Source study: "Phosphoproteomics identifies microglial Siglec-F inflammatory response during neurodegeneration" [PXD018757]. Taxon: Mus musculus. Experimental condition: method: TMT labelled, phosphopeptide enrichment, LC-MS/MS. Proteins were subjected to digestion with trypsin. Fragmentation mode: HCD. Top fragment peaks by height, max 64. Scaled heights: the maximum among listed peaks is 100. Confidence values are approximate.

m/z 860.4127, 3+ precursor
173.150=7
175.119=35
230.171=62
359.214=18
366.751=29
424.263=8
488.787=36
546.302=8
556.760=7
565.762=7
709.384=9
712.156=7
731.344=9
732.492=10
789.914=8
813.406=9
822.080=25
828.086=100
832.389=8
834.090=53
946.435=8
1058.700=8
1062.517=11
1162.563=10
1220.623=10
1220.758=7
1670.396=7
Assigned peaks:
m/z 175.12: y1 +R
m/z 732.49: y4 +TK(tmt)V
m/z 366.75: y4++
m/z 424.26: y5++ +D
m/z 488.79: y6++ +E
m/z 546.30: y7++ +D
m/z 1220.62: y8 +E
m/z 359.21: b1 +(tmt)-E
m/z 731.34: b5-H3PO4
m/z 832.39: b6-H3PO4
m/z 946.44: b7-H3PO4
m/z 230.17: tag ion
Sequences that fit:
#1 (tmt)-ESS(ph)ESTNTTIEDEDTK(tmt)VR - long shot, 30%
#2 (tmt)-ESSES(ph)TNTTIEDEDTK(tmt)VR - long shot, 25%
#3 (tmt)-ES(ph)SESTNTTIEDEDTK(tmt)VR - long shot, 25%
#4 (tmt)-ESSEST(ph)NTTIEDEDTK(tmt)VR - long shot, 5%
Protein's organism: Mus musculus; Precursor neutral mass: 2578.216 Da